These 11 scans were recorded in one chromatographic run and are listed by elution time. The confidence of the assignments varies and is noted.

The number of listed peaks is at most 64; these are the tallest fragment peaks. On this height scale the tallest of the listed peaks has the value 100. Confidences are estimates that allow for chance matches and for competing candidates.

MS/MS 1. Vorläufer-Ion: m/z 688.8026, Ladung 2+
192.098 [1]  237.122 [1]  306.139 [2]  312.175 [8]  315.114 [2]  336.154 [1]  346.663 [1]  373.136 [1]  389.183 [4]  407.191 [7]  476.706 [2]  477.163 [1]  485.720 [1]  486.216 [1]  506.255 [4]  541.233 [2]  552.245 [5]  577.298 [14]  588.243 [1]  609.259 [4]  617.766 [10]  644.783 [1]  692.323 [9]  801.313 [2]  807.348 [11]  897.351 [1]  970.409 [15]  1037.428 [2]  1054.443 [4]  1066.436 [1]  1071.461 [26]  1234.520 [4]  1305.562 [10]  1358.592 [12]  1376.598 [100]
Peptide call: AAYTYDDAH[+57.0215]HR
How sure: 70%
Marked peaks: prec (1376.598) | y8 (1071.461) | y7 (970.409) | y4 (577.298) | y6 (807.348) | y10 (1305.562) | y9(2+) (617.766) | y5 (692.323) | y2 (312.175) | b4 (407.191) | b5-18 (552.245) | y9 (1234.520) | y3 (506.255) | b4-18 (389.183) | y9-17(2+) (609.259) | y8-17 (1054.443) | b3 (306.139) | y7-18(2+) (476.706) | int. AYT (336.154) | y5(2+) (346.663)

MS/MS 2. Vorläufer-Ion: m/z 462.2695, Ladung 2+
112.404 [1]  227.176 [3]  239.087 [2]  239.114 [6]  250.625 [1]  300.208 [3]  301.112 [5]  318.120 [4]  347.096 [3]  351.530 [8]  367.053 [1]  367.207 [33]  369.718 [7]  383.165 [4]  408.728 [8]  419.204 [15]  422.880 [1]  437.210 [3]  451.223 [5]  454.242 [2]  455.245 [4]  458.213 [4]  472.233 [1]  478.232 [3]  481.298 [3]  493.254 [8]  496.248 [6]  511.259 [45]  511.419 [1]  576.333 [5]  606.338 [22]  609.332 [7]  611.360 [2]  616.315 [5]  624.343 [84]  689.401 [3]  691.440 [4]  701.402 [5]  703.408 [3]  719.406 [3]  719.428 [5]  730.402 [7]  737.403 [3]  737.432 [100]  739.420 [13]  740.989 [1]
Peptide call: SVLIGSHT[-18.0106]K
How sure: 30%
Marked peaks: y7 (737.432) | y6 (624.343) | y5 (511.259) | y3 (367.207) | y6-18 (606.338) | y5-18 (493.254) | y7-18 (719.428) | int. LI (227.176) | y4-17 (437.210) | y4 (454.242)

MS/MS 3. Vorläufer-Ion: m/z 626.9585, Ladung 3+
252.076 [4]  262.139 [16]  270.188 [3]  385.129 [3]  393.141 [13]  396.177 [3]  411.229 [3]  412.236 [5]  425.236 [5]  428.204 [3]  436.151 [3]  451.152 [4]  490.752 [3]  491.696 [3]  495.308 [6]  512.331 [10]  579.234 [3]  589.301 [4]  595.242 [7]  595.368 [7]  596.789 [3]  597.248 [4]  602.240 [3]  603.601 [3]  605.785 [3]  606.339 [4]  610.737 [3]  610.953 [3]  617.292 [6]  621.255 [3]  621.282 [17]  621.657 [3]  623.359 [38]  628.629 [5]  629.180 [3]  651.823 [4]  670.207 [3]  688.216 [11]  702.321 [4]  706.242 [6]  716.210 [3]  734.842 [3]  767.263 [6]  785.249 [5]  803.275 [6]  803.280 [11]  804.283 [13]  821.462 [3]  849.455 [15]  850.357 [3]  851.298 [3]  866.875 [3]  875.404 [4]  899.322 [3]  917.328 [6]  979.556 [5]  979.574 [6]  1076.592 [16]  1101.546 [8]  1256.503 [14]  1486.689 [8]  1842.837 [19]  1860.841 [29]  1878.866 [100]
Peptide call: LRPAGQPELNPSSDMDK, carrying an aluminium ion in place of three protons (+23.958 Da) at an undetermined site
How sure: 90%
Marked peaks: prec (1878.866) | b6 (623.359) | prec-17(3+) (621.282) | b10 (1076.592) | y2 (262.139) | b8 (849.455) | y11 (1256.503) | y7-18(2+) (393.141) | y6-18 (688.216) | y7 (803.280) | b14 (1486.689) | a6 (595.368) | b5 (495.308) | y8 (917.328) | y6 (706.242) | b8(2+) (425.236) | b6-17 (606.339) | b16(2+) (866.875) | b2 (270.188) | y8-18 (899.322) | b14-18(2+) (734.842) | a8 (821.462)

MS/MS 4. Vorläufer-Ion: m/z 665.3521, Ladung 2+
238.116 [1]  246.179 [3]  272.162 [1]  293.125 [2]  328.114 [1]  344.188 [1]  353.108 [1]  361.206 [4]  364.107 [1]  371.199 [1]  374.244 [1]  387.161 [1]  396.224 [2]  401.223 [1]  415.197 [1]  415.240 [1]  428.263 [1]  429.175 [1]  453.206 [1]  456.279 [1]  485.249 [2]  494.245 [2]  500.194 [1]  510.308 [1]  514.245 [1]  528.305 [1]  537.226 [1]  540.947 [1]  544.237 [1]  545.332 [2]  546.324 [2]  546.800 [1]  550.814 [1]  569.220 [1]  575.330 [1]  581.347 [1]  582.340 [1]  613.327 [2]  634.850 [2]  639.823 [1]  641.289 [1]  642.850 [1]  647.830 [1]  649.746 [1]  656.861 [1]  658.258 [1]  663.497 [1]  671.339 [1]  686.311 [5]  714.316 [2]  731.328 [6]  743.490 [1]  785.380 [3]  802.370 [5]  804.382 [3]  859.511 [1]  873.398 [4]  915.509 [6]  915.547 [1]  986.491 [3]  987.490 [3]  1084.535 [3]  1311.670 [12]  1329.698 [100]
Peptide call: NDK[+57.0215]GDVVALDVK
How sure: 40%
Marked peaks: prec (1329.698) | y9 (915.509) | b6 (686.311) | y3 (361.206) | b10 (1084.535) | y2 (246.179) | b7 (785.380) | b9(2+) (485.249) | y5 (545.332) | b3 (415.197) | y5-17 (528.305) | y4-18 (456.279) | y3-17 (344.188) | y10(2+) (550.814)

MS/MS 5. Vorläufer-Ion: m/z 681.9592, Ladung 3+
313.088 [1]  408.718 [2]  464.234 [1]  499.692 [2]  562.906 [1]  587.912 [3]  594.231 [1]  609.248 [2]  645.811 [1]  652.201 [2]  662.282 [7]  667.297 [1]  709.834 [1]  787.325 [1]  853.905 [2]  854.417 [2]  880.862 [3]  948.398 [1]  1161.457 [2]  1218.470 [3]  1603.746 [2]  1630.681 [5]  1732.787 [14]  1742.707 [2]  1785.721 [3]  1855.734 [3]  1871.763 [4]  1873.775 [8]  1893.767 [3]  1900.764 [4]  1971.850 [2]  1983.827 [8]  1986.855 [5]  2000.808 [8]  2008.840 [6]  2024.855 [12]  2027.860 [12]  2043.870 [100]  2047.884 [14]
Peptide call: GLNEGQQVGYELEQDRR and an iron(III) ion in place of three protons (+52.911 Da), position not fixed by the fragments
How sure: 40%
Marked peaks: prec (2043.870) | y15 (1873.775) | y13 (1630.681) | y16 (1986.855) | y15-18 (1855.734) | y9 (1218.470) | y8 (1161.457) | y7(2+) (499.692) | y14-17 (1742.707) | y6(2+) (408.718) | y12(2+) (787.325)

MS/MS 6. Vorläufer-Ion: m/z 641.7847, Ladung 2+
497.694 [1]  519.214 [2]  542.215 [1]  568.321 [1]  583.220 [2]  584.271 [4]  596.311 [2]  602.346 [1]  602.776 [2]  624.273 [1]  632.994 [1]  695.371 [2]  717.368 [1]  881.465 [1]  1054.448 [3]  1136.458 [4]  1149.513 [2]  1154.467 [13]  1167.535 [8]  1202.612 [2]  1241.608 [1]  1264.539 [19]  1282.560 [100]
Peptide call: DLNANDLEAAAK + a calcium ion in place of two protons (+37.947 Da) (site open)
How sure: 20%
Alternative assignments: DLNANDIEAAAK, carrying a calcium ion in place of two protons (+37.947 Da) at an undetermined site, probability 20%
Marked peaks, taking the likeliest candidate: prec (1282.560) | y11 (1167.535) | y11(2+) (584.271) | b11 (1136.458) | y10 (1054.448) | y10-17(2+) (519.214) | y11-18 (1149.513) | y6 (602.346)

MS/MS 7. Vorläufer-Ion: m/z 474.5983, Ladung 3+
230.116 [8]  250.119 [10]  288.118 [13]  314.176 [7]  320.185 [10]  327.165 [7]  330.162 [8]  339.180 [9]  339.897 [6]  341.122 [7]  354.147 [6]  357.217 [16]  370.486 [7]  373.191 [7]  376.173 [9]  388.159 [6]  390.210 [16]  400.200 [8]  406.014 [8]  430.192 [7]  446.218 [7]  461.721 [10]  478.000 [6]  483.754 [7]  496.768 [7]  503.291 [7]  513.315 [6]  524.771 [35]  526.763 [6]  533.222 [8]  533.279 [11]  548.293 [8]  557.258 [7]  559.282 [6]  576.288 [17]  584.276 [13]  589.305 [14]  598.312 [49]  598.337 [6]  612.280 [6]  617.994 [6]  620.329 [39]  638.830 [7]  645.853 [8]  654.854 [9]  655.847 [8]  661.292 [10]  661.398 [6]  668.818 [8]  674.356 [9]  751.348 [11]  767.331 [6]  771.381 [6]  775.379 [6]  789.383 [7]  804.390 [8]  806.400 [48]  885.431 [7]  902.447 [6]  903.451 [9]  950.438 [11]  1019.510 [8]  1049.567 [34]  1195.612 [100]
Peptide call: ILFGK[+57.0215]WSGTEVK
How sure: 40%
Marked peaks: y10 (1195.612) | y10(2+) (598.312) | y7 (806.400) | y6 (620.329) | y9(2+) (524.771) | y3-18 (357.217) | y10-18(2+) (589.305) | int. GTE (288.118) | y11(2+) (654.854) | y11-18(2+) (645.853) | y7-17 (789.383)

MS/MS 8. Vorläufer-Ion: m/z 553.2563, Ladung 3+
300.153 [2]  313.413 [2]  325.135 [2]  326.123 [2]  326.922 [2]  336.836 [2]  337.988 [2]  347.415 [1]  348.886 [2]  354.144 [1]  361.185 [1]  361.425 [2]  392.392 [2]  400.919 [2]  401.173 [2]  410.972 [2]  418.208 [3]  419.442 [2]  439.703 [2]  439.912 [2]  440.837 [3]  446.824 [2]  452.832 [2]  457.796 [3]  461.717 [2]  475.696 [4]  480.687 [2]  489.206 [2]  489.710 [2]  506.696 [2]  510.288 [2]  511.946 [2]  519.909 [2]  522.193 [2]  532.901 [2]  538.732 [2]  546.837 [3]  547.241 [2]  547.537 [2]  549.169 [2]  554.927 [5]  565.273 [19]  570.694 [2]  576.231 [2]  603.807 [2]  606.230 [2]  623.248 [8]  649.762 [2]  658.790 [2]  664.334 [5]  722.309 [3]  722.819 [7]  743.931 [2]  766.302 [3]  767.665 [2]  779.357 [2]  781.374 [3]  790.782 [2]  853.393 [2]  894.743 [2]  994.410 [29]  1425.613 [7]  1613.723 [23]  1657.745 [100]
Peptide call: TLQNAEAIDVFGEGR and a potassium ion in place of a proton (+37.956 Da), position not fixed by the fragments
How sure: 90%
Marked peaks: prec (1657.745) | b9 (994.410) | y5 (565.273) | y13-18 (1425.613) | y6 (664.334) | y4 (418.208) | y13(2+) (722.309) | b7 (766.302) | y7 (779.357) | y12-17(2+) (649.762) | int. AID (300.153) | prec-18(3+) (547.241) | y4-17 (401.173) | y3 (361.185)

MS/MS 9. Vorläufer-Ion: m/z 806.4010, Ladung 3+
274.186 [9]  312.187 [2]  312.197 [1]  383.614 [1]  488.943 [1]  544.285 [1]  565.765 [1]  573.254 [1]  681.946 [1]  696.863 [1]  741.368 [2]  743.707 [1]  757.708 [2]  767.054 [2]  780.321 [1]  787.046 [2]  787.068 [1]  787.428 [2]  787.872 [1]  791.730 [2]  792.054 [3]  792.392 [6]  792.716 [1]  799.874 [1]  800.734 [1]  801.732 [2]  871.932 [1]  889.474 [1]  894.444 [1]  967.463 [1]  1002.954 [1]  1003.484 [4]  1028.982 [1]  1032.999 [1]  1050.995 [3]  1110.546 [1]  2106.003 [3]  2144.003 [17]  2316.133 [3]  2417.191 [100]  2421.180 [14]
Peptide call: unidentified

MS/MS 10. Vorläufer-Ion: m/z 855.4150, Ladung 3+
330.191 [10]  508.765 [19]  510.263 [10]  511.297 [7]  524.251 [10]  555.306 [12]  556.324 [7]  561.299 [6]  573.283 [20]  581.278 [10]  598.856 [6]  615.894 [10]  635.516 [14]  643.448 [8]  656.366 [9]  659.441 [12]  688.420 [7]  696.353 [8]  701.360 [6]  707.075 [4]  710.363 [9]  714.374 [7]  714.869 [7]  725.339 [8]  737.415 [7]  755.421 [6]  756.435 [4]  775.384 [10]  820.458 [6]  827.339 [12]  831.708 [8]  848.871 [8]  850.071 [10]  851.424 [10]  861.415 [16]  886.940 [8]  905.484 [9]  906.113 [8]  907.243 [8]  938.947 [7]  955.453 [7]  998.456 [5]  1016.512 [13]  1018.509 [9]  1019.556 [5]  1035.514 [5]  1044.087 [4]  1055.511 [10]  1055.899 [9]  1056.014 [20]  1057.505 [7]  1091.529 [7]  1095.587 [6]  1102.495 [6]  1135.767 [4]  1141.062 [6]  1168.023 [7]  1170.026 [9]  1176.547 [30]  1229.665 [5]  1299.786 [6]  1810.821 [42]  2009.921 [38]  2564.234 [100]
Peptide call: VLDGAVTVLDGNAGVEPQTETVWR, carrying a calcium ion in place of two protons (+37.947 Da) at an undetermined site
How sure: 40%
Marked peaks: prec (2564.234) | y18 (2009.921) | y22(2+) (1176.547) | y9(2+) (573.283) | y8(2+) (508.765) | y8 (1016.512) | b6 (555.306) | b7 (656.366) | y15(2+) (848.871) | b8-18 (737.415) | y22-17(2+) (1168.023) | b8 (755.421)

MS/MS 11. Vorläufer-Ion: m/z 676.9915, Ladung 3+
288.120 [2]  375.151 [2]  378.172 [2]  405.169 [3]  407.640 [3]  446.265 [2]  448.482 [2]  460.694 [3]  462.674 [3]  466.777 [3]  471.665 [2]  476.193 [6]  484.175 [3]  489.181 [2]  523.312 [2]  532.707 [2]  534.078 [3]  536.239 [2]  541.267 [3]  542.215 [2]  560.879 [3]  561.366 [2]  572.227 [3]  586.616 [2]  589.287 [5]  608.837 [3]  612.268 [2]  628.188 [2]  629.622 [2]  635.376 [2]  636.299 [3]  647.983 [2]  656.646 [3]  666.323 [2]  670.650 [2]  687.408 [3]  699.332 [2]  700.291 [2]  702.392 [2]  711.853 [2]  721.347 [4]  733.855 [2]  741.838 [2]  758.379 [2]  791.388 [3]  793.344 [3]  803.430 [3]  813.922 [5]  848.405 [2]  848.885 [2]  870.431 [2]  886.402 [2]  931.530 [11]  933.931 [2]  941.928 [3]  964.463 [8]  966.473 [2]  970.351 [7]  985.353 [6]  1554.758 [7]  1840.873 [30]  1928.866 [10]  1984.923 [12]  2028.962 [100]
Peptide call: no peptide assigned

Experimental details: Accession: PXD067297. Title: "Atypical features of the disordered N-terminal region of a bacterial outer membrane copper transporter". Taxonomy: Caulobacter vibrioides NA1000. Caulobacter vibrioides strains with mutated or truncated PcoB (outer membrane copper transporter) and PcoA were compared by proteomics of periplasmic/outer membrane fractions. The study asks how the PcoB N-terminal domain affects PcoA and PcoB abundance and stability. Recorded for this sample: strain: NA1000; medium: PYE. Digestion protease: trypsin. Instrument = timsTOF Pro.